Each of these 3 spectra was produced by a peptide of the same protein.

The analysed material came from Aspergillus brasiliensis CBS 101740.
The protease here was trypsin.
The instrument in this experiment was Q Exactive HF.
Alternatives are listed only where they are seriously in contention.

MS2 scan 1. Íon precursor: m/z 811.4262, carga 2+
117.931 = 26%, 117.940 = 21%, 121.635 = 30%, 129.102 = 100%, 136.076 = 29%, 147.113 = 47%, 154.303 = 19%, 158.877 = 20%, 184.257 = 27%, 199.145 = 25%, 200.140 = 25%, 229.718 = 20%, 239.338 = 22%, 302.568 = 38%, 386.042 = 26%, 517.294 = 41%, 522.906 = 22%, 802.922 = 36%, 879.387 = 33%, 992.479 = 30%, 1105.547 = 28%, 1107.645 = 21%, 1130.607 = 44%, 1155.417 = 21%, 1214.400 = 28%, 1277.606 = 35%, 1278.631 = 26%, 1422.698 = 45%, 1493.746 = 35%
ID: KAYESANDLLGDVVK
ID confidence: confident
Explained peaks:
  129.102 y1-H2O
  136.076 Y immonium
  147.113 y1
  199.145 internal VV
  200.140 b2
  517.294 y5
  802.922 precursor-NH3^2+
  879.387 b8
  992.479 b9
  1105.547 b10
  1130.607 y11
  1277.606 b12
  1422.698 y13
  1493.746 y14

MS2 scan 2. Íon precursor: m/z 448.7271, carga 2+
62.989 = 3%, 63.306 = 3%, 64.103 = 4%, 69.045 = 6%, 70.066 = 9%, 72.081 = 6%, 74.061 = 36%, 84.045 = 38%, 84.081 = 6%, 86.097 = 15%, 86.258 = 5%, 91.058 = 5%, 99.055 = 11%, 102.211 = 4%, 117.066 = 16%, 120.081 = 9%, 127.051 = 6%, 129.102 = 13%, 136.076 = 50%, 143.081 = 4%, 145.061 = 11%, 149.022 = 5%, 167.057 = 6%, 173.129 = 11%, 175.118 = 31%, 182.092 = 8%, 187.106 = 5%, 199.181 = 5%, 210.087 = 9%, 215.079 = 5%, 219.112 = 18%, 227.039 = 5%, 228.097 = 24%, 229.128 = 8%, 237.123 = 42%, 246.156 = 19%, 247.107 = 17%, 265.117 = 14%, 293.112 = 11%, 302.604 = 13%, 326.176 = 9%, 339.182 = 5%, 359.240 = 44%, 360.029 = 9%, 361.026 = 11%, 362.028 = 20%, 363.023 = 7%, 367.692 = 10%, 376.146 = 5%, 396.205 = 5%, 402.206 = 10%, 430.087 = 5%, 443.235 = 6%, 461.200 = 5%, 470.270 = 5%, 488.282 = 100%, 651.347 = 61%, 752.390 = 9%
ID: GSTYEIAR
ID confidence: confident
Explained peaks:
  74.061 T immonium
  84.045 E-H2O immonium
  86.097 L/I immonium
  117.066 a2
  127.051 b2-H2O
  136.076 Y immonium
  145.061 b2
  175.118 y1
  228.097 b3-H2O
  229.128 y2-NH3
  237.123 internal TY-CO
  246.156 y2
  247.107 internal TY-H2O
  265.117 internal TY
  293.112 internal YE
  326.176 y5^2+
  359.240 y3
  367.692 y6-H2O^2+
  470.270 y4-H2O
  488.282 y4
  651.347 y5
  752.390 y6

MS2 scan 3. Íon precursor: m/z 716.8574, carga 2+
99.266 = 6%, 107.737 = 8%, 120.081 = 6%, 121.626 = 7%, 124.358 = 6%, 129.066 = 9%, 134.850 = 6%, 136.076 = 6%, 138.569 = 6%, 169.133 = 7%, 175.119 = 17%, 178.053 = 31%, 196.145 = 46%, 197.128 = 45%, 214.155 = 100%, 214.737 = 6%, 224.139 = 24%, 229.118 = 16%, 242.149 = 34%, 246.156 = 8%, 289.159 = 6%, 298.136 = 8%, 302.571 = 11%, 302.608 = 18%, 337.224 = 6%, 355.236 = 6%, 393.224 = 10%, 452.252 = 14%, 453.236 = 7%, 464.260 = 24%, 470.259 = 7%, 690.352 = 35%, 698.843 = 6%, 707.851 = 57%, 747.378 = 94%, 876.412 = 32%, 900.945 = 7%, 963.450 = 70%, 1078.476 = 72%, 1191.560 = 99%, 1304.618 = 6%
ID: QILDSEGPEAFAR
ID confidence: confident
Explained peaks:
  120.081 F immonium
  175.119 y1
  214.155 a2
  224.139 b2-H2O
  229.118 internal LD
  242.149 b2
  246.156 y2
  298.136 internal PEA
  337.224 b3-H2O
  355.236 b3
  393.224 y3
  452.252 b4-H2O
  453.236 b4-NH3
  464.260 y4
  470.259 b4
  690.352 y6
  707.851 precursor-H2O^2+
  747.378 y7
  876.412 y8
  963.450 y9
  1078.476 y10
  1191.560 y11

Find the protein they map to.
Pyruvate carboxylase (ASPBRDRAFT_127560, A0A1L9UI34).

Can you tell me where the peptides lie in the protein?
GSTYEIAR (439-446), QILDSEGPEAFAR (558-570), KAYESANDLLGDVVK (904-918).

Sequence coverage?
Of the 1192 residues in the protein, the peptides cover 36, or 3%.